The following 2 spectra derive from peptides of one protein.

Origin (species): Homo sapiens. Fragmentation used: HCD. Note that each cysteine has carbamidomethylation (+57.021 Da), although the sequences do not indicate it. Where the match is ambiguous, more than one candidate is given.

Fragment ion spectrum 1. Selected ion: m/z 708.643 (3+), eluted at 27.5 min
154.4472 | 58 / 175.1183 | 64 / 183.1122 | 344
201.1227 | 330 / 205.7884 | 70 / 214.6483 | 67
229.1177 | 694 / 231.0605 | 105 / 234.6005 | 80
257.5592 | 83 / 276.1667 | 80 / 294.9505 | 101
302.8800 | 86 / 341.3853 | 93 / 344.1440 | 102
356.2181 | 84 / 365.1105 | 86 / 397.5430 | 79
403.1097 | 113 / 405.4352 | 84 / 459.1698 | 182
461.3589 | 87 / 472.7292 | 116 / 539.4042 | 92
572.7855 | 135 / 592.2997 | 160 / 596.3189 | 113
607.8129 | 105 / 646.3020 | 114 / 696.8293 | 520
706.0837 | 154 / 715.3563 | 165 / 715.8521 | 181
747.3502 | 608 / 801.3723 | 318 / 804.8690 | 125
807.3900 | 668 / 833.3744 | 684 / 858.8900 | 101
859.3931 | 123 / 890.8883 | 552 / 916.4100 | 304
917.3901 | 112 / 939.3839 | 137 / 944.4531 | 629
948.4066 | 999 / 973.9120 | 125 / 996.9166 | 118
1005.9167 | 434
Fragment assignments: y1 = 175.1183 | y2 = 276.1667 | y6 = 592.2997 | y8 = 807.3900 | y9 = 944.4531 | y9 2+ = 472.7292 | y11 2+ = 572.7855 | y12 2+ = 646.3020 | y13 2+ = 696.8293 | y14 2+ = 747.3502 | y15 2+ = 804.8690 | y16 2+ = 833.3744 | y17 2+ = 890.8883 | y18 2+ = 948.4066 | y19 2+ = 1005.9167 | b2 = 229.1177 | b3 = 344.1440 | b4 = 459.1698 | y14-CH4SO 2+ = 715.3563 | y16-CH4SO 2+ = 801.3723 | y17-CH4SO 2+ = 858.8900 | y19-CH4SO 2+ = 973.9120 | y19-H2O 2+ = 996.9166 | a2 = 201.1227 | int(DD) = 231.0605 | int(DDDG) = 403.1097 | y14-CH4SO 2+ M+1 = 715.8521 | y17-CH4SO 2+ M+1 = 859.3931
Candidate: LDDDGDTTM(ox)SLHSQGSATTR
Confidence: 99%
Other possibilities: nothing close

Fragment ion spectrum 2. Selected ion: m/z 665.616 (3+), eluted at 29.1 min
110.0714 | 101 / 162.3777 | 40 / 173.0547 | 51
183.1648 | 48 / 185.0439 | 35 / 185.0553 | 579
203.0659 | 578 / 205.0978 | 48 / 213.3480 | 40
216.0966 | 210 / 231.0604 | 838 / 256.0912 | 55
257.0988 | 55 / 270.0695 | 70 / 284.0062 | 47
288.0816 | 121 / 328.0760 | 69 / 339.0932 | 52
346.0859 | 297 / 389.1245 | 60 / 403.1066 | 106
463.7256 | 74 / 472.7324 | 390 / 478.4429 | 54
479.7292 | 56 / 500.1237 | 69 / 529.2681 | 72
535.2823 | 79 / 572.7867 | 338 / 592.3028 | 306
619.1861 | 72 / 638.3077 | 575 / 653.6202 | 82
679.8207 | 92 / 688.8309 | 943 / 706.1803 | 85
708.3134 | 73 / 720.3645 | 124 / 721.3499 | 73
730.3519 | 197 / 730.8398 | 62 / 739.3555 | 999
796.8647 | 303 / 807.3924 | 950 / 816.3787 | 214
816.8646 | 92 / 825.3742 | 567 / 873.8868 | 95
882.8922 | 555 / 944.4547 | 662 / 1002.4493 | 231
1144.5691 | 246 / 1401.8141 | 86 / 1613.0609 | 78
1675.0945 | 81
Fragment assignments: y5 = 535.2823 | y6 = 592.3028 | y7 = 720.3645 | y8 = 807.3924 | y9 = 944.4547 | y9 2+ = 472.7324 | y10 2+ = 529.2681 | y11 = 1144.5691 | y11 2+ = 572.7867 | y12 2+ = 638.3077 | y13 2+ = 688.8309 | y14 2+ = 739.3555 | y15 2+ = 796.8647 | y16 2+ = 825.3742 | y17 2+ = 882.8922 | b2 = 231.0604 | b3 = 346.0859 | b4 = 403.1066 | b6 = 619.1861 | y9-H2O 2+ = 463.7256 | y13-H2O 2+ = 679.8207 | y14-H2O 2+ = 730.3519 | y14-NH3 2+ = 730.8398 | y16-H2O 2+ = 816.3787 | y16-NH3 2+ = 816.8646 | y17-H2O 2+ = 873.8868 | b3-H2O = 328.0760 | b5-H2O = 500.1237 | a2 = 203.0659 | int(DG) = 173.0547 | int(SQ) = 216.0966 | int(DDG) = 288.0816 | immonium H = 110.0714
Candidate: DDDGDTTMSLHSQGSATTR
Confidence: 99%
Other possibilities: nothing close

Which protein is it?
C-type lectin domain family 1 member A (CLEC1A, Q8NC01).

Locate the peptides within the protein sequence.
LDDDGDTTMSLHSQGSATTR (12-31), DDDGDTTMSLHSQGSATTR (13-31).

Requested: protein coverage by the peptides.
Coverage by residue: 20 of 280 (7%).